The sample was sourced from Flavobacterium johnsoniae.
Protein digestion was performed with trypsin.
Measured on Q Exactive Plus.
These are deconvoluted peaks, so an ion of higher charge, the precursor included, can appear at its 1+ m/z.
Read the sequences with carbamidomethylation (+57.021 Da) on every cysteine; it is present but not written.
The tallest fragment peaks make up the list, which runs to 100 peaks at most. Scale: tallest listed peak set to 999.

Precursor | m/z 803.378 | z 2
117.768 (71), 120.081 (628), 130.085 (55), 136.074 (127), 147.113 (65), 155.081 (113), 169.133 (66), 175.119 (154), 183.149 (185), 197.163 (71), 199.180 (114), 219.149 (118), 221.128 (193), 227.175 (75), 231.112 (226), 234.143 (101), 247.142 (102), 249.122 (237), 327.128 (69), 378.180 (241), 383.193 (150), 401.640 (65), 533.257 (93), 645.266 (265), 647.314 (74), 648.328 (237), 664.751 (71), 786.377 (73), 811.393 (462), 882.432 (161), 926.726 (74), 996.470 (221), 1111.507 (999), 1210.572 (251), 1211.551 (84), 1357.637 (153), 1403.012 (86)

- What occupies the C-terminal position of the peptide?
  Arginine [R].

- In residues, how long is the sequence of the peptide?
  Its length is 14 residues.

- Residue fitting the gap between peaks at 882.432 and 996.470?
  Gap of 114.038 observed, consistent with residue mass 114.043 for asparagine (N).

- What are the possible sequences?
  FTFVDNAYTSGIDR 99%

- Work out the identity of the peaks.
  imm(F) = 120.081; imm(Y) = 136.074; y1 = 175.119; internal FV-CO = 219.149; a2 = 221.128; b2-H2O = 231.112; internal FV = 247.142; b2 = 249.122; b3-H2O = 378.180; y6 = 648.328; y7 = 811.393; y8 = 882.432; y9 = 996.470; y10 = 1111.507; y11 = 1210.572; y12 = 1357.637

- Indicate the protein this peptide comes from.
  DUF3078 domain-containing protein (SAMN05444388_101769, A0A1M5HAW1), residues 196 to 209; it is shared, with other genes numbering 1.

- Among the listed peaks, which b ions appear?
  b2.

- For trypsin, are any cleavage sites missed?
  No.

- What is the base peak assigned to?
  m/z 1111.507 = y10; the last 10 residues (DNAYTSGIDR), charge 1+.